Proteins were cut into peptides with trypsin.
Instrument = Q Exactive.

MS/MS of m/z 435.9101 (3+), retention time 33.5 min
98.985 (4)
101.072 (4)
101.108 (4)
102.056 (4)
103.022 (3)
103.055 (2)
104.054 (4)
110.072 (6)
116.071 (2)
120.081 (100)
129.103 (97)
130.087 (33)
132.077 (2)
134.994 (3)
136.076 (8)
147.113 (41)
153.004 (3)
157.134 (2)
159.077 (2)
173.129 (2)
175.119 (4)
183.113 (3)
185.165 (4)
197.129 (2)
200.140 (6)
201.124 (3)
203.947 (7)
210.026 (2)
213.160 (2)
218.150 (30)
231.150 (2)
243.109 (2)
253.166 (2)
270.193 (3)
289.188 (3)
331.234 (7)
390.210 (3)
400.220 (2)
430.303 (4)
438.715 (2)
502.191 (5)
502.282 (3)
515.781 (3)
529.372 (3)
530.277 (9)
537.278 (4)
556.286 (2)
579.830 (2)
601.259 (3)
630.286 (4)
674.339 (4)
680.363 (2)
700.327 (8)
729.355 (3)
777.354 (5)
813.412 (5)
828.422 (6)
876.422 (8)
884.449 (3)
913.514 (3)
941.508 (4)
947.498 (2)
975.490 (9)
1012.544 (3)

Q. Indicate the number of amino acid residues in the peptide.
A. The peptide is 11 residues long.

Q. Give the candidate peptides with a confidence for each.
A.
1) FKDRDDVVIAK (almost certain, 99%)

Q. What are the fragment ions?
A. 147.11 -> y1 +K, 218.15 -> y2 +A, 331.23 -> y3 +I, 430.30 -> y4 +V, 529.37 -> y5 +V, 515.78 -> y9(2+), 579.83 -> y10(2+) +K, 777.35 -> b6, 876.42 -> b7 +V, 438.72 -> b7(2+), 975.49 -> b8 +V, 129.10 -> y1-18, 130.09 -> y1-17, 200.14 -> y2-18, 201.12 -> y2-17, 1012.54 -> y9-18, 530.28 -> b4-17, 947.50 -> a8, 185.17 -> int. VI-28, 213.16 -> int. VI, 502.19 -> int. DRDD, 101.11 -> imm. K, 120.08 -> imm. F

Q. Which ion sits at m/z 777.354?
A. The signal at m/z 777.354 is annotated b6: the first 6 residues (FKDRDD), charge 1+.